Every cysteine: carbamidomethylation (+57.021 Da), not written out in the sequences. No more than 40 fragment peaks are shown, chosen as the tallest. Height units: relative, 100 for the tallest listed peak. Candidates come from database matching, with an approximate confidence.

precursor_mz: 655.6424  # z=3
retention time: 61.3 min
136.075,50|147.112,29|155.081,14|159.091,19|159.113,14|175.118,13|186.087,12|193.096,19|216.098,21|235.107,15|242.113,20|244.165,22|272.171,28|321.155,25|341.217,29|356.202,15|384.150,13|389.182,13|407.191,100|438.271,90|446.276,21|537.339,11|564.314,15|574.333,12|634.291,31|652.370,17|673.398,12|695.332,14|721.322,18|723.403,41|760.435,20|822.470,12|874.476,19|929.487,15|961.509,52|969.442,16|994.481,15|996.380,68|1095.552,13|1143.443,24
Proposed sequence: RAQYDSCDFVADVPPPK
Certainty: very high
Molecular formula: C86H129N23O28S
Error: -2.3 ppm
Share of listed intensity explained: 46%
Cleavages seen: 12 of 16
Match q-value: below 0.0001
Protein match: Zuotin (ZUO1, P32527)
Residues: 161-177
Protein's organism: Saccharomyces cerevisiae
Neutral mass: 1963.905 Da
Order not fixed by the main ion series: R1-Q3, Y4-D5, C7-D8
Matched peaks:
y4	438.271
b8	996.380
imm(Y)	136.075
y7	723.403
b5	634.291
y1	147.112
y3	341.217
b9	1143.443
y2	244.165
b6	721.322
y6	652.370
b3	356.202
y8	822.470
y5	537.339

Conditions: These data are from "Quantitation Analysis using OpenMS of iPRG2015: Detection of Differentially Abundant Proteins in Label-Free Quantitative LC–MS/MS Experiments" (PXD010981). In terms of species, the sample is from Saccharomyces cerevisiae. Sample details: strain: S288c (ATCC 204508); material: tryptic digest of whole cells with spiked-in protein digests; spike-in mixture: sample 1. The enzyme used for digestion was trypsin. Instrument = Q Exactive; fragmentation = HCD.